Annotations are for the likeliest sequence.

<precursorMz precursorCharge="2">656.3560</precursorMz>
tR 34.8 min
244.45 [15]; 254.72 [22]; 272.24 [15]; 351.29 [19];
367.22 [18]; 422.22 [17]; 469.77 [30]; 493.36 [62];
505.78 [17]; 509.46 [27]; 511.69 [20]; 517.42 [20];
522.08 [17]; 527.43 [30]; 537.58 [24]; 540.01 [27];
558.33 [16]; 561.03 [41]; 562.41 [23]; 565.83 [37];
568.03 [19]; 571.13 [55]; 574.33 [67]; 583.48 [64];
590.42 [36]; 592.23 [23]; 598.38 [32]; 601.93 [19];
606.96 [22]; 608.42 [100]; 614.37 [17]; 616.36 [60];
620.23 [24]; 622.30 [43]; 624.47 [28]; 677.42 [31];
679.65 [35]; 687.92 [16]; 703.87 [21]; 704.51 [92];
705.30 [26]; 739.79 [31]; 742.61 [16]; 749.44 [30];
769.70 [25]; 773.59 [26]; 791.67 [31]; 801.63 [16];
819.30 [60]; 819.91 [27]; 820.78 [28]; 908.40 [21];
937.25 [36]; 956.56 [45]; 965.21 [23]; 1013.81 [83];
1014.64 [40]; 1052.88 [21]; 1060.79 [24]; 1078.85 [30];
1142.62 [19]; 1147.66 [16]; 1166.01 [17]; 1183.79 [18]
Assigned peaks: 704.51 y7 | 819.30 y8 +D | 956.56 y9 +H | 1013.81 y10 +G | 493.36 b5 | 608.42 b6 +D | 679.65 b7 +A | 1078.85 b11 | 583.48 b12^2+ +S | 590.42 b6-H2O | 1060.79 b11-H2O | 1147.66 b12-H2O | 1014.64 y10 M+1
Proposed peptide: GLKGHDAQGTLSK
Est. probability: 99%
Alternatives: none in contention
Modified residues: none; Theoretical neutral mass: 1310.6943 Da; Bonds covered: 7 of 12; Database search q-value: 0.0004; Protein match: Myelin basic protein (MBP, P02687); Organism: Bos taurus; Observed mass: 1310.697 Da

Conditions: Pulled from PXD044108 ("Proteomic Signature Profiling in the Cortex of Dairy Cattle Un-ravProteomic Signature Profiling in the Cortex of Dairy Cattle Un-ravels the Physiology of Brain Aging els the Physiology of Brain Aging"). This sample is of Bos taurus origin. Sample conditions: material: brain cortex; health: healthy; treatment: aged (16-24 years). Peptides were generated by digestion with trypsin. Which instrument and fragmentation? LTQ Orbitrap and CID. Fragments were measured at unit resolution, so match them within 0.5 m/z.